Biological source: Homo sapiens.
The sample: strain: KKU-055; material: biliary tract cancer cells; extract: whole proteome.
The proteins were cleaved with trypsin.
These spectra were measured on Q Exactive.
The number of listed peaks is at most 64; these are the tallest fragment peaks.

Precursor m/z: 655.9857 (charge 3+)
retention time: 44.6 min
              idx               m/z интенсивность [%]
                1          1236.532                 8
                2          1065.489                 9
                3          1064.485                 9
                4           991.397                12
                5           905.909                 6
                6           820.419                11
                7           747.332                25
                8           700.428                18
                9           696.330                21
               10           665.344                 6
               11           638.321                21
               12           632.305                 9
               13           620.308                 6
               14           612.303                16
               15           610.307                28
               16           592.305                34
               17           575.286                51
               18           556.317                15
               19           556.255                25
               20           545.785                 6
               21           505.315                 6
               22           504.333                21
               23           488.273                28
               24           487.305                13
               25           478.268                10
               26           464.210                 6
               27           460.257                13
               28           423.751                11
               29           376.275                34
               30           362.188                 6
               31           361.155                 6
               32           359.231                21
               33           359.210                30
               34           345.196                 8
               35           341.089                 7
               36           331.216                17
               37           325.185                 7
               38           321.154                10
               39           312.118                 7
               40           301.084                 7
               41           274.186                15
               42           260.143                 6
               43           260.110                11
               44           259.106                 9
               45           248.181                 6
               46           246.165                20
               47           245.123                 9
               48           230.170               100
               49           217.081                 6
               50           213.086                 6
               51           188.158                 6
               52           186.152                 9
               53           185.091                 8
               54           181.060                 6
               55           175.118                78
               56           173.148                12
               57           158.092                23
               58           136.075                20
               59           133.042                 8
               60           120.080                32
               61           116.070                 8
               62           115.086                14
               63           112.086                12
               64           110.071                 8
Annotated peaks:
y1: 376.275
y2: 504.333
y4(2+): 359.231
y5(2+): 423.751
y6(2+): 488.273
y7(2+): 545.785
y8(2+): 610.307
y10(2+): 696.330
b1: 359.210
b2: 460.257
b3: 575.286
b4: 632.305
b5: 747.332
b7: 991.397
y2-17: 487.305
y4-17: 700.428
a1: 331.216
imm. R-17: 112.086
whole tag: 230.170
ID: (+229.16)-ETN(+0.98)GN(+0.98)EDEEGRQK(+229.16)
Probability correct: 99%
Mods: a TMT 6/10/11-plex tag on the N-terminus, deamidation on N3, deamidation on N5 and a TMT 6/10/11-plex tag on K13; Formula: C73[13C]8H130N20[15N]2O34; Mass error: +1.2 ppm; Matched intensity: 45%; Backbone bonds with an ion: 11 of 12; Taxon: Homo sapiens; Order not fixed by the main ion series: G10-R11